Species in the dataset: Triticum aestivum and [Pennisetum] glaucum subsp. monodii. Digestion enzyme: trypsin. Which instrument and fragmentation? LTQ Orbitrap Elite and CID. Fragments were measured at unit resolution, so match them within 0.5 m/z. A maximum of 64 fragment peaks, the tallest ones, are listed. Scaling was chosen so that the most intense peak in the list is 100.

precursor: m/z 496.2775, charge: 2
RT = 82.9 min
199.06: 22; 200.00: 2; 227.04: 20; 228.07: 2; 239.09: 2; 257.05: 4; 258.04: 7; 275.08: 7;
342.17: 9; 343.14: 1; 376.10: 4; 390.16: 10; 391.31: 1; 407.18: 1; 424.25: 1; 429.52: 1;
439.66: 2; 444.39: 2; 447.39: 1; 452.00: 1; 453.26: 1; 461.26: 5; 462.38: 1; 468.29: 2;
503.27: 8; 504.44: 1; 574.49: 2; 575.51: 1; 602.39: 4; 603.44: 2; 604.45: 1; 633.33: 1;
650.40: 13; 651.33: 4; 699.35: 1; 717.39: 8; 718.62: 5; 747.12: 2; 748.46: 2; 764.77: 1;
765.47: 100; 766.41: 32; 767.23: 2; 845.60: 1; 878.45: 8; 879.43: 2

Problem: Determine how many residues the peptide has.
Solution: Residues: 8.

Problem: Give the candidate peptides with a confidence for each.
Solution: LLDFIDQK [high]

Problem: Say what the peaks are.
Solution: 275.08: y2; 390.16: y3; 503.27: y4; 650.40: y5; 765.47: y6; 878.45: y7; 439.66: y7(2+); 227.04: b2; 342.17: b3; 602.39: b5; 717.39: b6; 257.05: y2-H2O; 258.04: y2-NH3; 748.46: y6-NH3; 199.06: a2; 461.26: a4; 391.31: y3 13C; 504.44: y4 13C; 603.44: b5 13C; 651.33: y5 13C; 766.41: y6 13C; 879.43: y7 13C